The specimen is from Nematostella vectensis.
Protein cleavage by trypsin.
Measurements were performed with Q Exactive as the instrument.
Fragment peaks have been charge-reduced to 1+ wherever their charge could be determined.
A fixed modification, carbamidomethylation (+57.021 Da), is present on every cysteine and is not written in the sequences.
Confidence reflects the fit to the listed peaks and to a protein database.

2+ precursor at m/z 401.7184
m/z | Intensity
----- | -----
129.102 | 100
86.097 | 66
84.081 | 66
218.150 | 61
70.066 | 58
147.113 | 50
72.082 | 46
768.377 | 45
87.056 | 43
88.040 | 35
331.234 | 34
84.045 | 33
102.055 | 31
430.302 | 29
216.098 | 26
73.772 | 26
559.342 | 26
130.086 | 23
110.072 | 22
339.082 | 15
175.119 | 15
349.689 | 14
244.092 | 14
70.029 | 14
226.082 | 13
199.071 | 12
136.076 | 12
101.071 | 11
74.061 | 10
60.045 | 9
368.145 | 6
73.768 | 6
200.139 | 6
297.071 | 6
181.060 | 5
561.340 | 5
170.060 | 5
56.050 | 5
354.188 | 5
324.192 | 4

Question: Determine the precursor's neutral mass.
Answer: 801.422 Da, obtained as 2 × (m/z − 1.00728).

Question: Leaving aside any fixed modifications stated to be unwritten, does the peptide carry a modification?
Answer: No, none to report.

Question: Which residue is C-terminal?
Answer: K, that is, lysine.

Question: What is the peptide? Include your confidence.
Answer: NEEVLAK
Reliability: near certain, 99%

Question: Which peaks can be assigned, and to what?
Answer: y1 +K at 147.11, y2 +A at 218.15, y3 +L at 331.23, y4 +V at 430.30, y5 +E at 559.34, b2 +NE at 244.09, y1-H2O at 129.10, y1-NH3 at 130.09, y2-H2O at 200.14, b2-H2O at 226.08, a1 at 87.06, a2 at 216.10, immonium V at 72.08, immonium E-H2O at 84.05, immonium K-NH3 at 84.08, immonium L/I at 86.10, immonium E at 102.06

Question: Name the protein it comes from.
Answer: Uncharacterized protein (NEMVEDRAFT_v1g208016, A7S7J3), residues 196 to 202 (other genes whose proteins hold it: 6).